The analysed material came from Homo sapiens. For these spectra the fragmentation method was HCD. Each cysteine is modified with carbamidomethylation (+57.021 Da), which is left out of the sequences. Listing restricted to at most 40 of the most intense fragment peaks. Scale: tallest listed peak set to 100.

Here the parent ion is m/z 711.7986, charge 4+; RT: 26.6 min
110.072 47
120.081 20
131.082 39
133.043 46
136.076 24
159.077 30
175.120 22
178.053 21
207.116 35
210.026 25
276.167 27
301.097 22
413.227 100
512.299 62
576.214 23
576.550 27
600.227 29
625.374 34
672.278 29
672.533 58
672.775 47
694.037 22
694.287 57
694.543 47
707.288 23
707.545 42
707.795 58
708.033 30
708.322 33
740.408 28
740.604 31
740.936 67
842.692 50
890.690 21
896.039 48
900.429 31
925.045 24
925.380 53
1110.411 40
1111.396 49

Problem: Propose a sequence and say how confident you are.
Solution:
- ASCCEDRVHCCPHGAFCDLVHTR (0.99)

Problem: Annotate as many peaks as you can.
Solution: {"413.23": "y3", "740.94": "b18+++ iso1", "512.30": "y4", "707.80": "precursor-NH3++++ iso1", "672.53": "y21++++ iso1", "694.29": "y22++++ iso1", "925.38": "y15-NH3++", "842.69": "y20+++", "896.04": "y21+++", "110.07": "immonium H", "694.54": "y22++++ iso2", "133.04": "immonium C(cam)", "707.55": "precursor-NH3++++", "1110.41": "b18++", "131.08": "a2", "207.12": "y3++", "625.37": "y5", "740.60": "b18+++", "900.43": "y7", "159.08": "b2", "672.28": "y21++++", "740.41": "y6", "576.55": "b14+++ iso1", "276.17": "y2", "925.05": "y22+++", "576.21": "b14+++", "707.29": "precursor-H2O++++", "301.10": "b3-H2O", "694.04": "y22++++", "175.12": "y1", "890.69": "b22+++", "120.08": "immonium F"}